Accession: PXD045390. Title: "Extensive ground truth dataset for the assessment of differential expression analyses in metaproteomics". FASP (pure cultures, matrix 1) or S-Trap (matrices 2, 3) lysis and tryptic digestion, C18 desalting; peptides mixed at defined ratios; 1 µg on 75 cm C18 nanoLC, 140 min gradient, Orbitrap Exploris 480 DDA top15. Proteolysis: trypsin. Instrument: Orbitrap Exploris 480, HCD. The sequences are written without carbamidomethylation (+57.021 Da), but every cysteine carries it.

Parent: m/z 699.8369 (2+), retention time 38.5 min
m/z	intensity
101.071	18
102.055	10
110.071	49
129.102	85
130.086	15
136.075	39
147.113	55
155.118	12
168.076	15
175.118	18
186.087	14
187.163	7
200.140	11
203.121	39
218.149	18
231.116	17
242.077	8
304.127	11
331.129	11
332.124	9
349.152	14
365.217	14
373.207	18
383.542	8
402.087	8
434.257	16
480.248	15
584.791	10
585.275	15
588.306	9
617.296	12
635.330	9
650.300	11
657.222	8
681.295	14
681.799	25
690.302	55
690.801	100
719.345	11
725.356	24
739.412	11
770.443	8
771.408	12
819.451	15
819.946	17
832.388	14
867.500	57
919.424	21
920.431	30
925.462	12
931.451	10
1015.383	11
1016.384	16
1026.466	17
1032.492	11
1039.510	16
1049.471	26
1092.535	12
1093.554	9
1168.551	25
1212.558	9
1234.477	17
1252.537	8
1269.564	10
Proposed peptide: VMENSLHGGTPEK
Assignment confidence: 99%
Modifications: none; Formula: C58H95N17O21S; Precursor mass error: -1.2 ppm; Intensity explained: 33%; Cleavages seen: 8 of 12; From protein: Two component response regulator transcriptional regulatory protein (RL1835, Q1MI80); Position in protein: 134-146; Neutral mass: 1397.659 Da; Order not shown by the fragments: S5-L6, G8-T10, P11-E12
Interpreted peaks: 147.11 = y1, 373.21 = y3, 588.31 = y6, 725.36 = y7, 925.46 = y9, 1039.51 = y10, 1168.55 = y11, 584.79 = y11(2+), 650.30 = y12(2+), 231.12 = b2, 1026.47 = b10, 129.10 = y1-H2O, 130.09 = y1-NH3, 203.12 = a2, 102.06 = imm E, 110.07 = imm H
Probable co-eluting peptide: QGYESNTHDFAK, 2+, precursor 698.81. Ions: 186.09 = b2, 218.15 = y2, 349.15 = b3, 365.22 = y3, 832.39 = y7, 919.42 = y8